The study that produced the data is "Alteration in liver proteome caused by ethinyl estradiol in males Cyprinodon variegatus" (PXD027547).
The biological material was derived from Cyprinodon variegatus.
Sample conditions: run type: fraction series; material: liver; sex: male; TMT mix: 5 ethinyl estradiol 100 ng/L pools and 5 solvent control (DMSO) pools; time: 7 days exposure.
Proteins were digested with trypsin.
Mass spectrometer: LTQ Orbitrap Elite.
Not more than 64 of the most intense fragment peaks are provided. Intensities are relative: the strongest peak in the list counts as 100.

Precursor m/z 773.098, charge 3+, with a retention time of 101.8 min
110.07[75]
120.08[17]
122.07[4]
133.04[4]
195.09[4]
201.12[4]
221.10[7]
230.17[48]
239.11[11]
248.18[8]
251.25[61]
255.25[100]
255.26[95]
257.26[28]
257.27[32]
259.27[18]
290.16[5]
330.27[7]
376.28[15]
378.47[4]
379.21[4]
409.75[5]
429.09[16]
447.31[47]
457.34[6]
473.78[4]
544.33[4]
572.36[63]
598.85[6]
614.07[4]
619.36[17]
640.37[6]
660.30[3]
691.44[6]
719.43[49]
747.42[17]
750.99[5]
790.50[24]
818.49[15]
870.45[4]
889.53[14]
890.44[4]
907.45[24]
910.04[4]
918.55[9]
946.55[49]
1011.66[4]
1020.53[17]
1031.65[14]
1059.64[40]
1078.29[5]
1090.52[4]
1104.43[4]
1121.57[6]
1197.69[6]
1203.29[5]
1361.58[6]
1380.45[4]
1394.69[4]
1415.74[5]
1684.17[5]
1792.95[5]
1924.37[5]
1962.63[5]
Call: K[+229.1629]VDFVAGLHTIC[+57.0215]GAGDAK[+229.1629], highly likely
Molecular formula: C97[13C]8H171N25[15N]2O29S; Calculated mass: 2316.2666 Da; Cleavages seen: 14 of 17; Protein match: Homogentisate 1,2-dioxygenase (A0A3Q2CKA6); Protein positions: 109-126; Organism: Cyprinodon variegatus; Precursor neutral mass: 2316.272 Da; Stretches of unproven order: K1-V2, G13-A14, G15-D16
Fragment matches: 376.28: y1 | 447.31: y2 | 619.36: y4 | 747.42: y6 | 907.45: y7 | 1020.53: y8 | 1121.57: y9 | 457.34: b2 | 572.36: b3 | 719.43: b4 | 818.49: b5 | 409.75: b5^2 | 889.53: b6 | 946.55: b7 | 473.78: b7^2 | 1059.64: b8 | 598.85: b9^2 | 544.33: y3-18 | 640.37: b10-18^2 | 330.27: a1 | 691.44: a4 | 790.50: a5 | 918.55: a7 | 1031.65: a8 | 221.10: HT-18 internal | 239.11: HT internal | 379.21: AGLH internal | 110.07: imm H | 120.08: imm F | 133.04: imm C(cam) | 230.17: intact tag